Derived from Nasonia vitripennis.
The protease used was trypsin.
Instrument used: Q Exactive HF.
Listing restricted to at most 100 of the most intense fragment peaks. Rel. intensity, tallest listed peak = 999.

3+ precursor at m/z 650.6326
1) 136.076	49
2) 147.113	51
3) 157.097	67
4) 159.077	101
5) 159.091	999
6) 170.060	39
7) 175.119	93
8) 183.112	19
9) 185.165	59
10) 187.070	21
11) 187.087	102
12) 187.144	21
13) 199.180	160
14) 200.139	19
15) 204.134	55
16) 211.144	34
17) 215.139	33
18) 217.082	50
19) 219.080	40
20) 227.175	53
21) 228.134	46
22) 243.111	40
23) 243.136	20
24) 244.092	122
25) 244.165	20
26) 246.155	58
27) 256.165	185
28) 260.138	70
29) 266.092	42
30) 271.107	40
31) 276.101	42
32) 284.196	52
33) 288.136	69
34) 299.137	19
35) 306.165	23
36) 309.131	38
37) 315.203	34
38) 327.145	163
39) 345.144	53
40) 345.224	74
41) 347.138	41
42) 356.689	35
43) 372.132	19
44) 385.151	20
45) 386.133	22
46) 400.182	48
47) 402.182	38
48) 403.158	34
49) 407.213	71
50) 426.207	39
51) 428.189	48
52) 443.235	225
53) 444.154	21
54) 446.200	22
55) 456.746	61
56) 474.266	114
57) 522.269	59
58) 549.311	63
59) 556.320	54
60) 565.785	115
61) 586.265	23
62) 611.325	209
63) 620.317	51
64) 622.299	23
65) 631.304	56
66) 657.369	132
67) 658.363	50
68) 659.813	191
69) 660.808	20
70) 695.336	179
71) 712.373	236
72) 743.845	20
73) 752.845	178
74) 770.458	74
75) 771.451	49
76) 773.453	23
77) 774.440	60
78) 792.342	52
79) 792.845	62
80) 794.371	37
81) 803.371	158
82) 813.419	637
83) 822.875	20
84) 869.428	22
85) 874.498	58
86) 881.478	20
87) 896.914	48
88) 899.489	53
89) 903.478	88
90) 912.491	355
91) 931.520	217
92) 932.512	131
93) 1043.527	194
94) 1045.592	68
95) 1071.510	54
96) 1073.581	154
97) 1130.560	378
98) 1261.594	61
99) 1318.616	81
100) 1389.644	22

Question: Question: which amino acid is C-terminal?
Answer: Residue: arginine (R).

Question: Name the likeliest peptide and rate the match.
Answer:
#1 GTWTDAGMSMVTTHEVAR	almost certain, 99%

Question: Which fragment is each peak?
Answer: [(159.077, "b2"), (159.091, "imm. W"), (175.119, "y1"), (187.070, "int. DA"), (217.082, "int. TD"), (219.080, "int. MS"), (244.092, "int. DAG"), (246.155, "y2"), (276.101, "int. GMS"), (306.165, "y5++"), (327.145, "b3-H2O"), (345.224, "y3"), (347.138, "int. AGMS"), (356.689, "y6++"), (385.151, "int. WTD-H2O"), (403.158, "int. WTD"), (407.213, "y7++"), (428.189, "b4-H2O"), (446.200, "b4"), (456.746, "y8++"), (474.266, "y4"), (522.269, "y9++"), (565.785, "y10++"), (611.325, "y5"), (622.299, "y11-H2O++"), (631.304, "y11++"), (659.813, "y12++"), (695.336, "y13++"), (712.373, "y6"), (743.845, "y14-H2O++"), (752.845, "y14++"), (794.371, "y15-H2O++"), (803.371, "y15++"), (813.419, "y7"), (912.491, "y8"), (1043.527, "y9"), (1130.560, "y10"), (1261.594, "y11"), (1318.616, "y12"), (1389.644, "y13")]

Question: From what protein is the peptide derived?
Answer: non-specific serine/threonine protein kinase (A0A7M7T6N7), residues 6164 to 6181 (other genes whose proteins hold it: 9).

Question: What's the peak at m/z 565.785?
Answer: It is y10++ at m/z 565.785: the last 10 residues (SMVTTHEVAR), charge 2+.